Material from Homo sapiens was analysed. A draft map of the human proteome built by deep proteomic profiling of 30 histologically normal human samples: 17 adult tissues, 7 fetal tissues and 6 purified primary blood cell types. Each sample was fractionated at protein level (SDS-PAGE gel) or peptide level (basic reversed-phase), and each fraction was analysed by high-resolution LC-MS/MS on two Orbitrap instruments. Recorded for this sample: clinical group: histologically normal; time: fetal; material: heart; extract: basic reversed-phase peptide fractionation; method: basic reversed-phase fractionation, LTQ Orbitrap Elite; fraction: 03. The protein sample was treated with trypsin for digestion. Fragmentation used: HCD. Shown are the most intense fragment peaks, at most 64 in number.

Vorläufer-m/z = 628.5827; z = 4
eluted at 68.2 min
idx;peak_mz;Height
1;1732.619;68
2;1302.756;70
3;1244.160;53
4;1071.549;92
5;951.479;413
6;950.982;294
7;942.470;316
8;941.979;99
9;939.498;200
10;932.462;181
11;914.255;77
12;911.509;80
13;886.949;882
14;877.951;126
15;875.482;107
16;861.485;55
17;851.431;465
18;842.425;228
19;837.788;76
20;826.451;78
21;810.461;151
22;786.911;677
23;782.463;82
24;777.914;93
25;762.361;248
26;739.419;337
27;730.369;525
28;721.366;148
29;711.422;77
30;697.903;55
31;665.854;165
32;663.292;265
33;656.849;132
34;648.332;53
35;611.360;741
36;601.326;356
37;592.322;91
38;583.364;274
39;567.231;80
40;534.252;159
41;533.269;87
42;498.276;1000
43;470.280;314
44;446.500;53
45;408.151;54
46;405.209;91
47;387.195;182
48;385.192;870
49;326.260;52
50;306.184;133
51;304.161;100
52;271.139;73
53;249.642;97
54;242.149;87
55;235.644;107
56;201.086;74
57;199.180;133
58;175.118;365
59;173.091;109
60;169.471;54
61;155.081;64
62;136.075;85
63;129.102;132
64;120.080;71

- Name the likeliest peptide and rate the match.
  RNNLLQAELEELRAVVEQ(+0.98)TER
Chance of being right: 0.99

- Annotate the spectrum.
  175.118 → y1 +R
304.161 → y2 +E
405.209 → y3 +T
534.252 → y4 +Q(+0.98)
663.292 → y5 +E
762.361 → y6 +V
932.462 → y8 +AV
601.326 → y10^2+ +LR
665.854 → y11^2+ +E
730.369 → y12^2+ +E
786.911 → y13^2+ +L
851.431 → y14^2+ +E
886.949 → y15^2+ +A
950.982 → y16^2+ +Q
385.192 → b3 +RNN
498.276 → b4 +L
249.642 → b4^2+
611.360 → b5 +L
306.184 → b5^2+
739.419 → b6 +Q
810.461 → b7 +A
939.498 → b8 +E
875.482 → b15^2+
387.195 → y3-18
1071.549 → y9-17
592.322 → y10-18^2+
656.849 → y11-18^2+
721.366 → y12-18^2+
777.914 → y13-18^2+
842.425 → y14-18^2+
877.951 → y15-18^2+
941.979 → y16-18^2+
942.470 → y16-17^2+
470.280 → a4
583.364 → a5
711.422 → a6
782.463 → a7
911.509 → a8
173.091 → internal AE-28
201.086 → internal AE
242.149 → internal LQ
951.479 → y16^2+ iso1